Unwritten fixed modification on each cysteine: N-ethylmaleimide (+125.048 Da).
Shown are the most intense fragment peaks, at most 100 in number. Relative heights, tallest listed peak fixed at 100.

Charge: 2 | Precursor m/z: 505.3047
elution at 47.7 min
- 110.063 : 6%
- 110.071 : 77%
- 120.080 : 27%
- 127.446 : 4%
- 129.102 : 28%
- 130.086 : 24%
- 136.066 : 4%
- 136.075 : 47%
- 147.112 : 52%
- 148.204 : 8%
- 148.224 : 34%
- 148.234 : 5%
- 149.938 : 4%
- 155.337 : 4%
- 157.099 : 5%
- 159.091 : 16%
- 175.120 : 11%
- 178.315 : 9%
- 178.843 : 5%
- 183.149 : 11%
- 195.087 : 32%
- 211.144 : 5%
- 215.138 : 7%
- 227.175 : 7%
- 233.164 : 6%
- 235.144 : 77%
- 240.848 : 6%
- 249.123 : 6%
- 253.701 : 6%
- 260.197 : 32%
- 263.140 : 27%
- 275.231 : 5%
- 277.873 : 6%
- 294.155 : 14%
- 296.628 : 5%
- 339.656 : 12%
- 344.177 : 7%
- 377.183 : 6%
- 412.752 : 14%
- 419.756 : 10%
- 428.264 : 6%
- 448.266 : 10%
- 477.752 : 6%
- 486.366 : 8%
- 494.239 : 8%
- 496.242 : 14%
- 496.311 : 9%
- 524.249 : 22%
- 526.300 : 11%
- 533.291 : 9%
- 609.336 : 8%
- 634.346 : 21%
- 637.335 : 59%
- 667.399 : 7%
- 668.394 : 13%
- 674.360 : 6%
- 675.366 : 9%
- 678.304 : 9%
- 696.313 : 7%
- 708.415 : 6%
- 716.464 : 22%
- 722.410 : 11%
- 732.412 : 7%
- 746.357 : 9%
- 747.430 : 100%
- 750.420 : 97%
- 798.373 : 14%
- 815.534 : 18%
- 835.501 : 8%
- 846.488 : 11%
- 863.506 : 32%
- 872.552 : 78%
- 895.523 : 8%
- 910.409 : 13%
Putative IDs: {"HGVTELLIK": "99%"}
Mods: none
Matched intensity: 47%
Cleavages seen: 7 of 8
Measured neutral mass: 1008.595 Da
Stretches of unproven order: T4-E5
Fragment matches: y1 (147.112) | y2 (260.197) | y4 (486.366) | y6 (716.464) | y7 (815.534) | y8 (872.552) | b2 (195.087) | b3 (294.155) | b5 (524.249) | b6 (637.335) | b7 (750.420) | b8 (863.506) | y1-18 (129.102) | y1-17 (130.086) | y8-17(2+) (428.264) | b7-18 (732.412) | a6 (609.336) | p-18(2+) (496.311) | GV internal (157.099) | LL internal (227.175) | imm. H (110.071)

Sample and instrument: Organisms in this study: Yarrowia lipolytica and Rhodotorula toruloides. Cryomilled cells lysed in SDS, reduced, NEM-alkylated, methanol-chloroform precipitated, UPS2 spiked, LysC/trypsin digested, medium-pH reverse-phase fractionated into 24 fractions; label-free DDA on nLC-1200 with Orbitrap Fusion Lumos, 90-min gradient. Sample details: strain: IFO0880; material: cells; method: label-free data-dependent acquisition, Orbitrap Fusion Lumos. Digestion protease: trypsin. For these spectra the fragmentation method was HCD.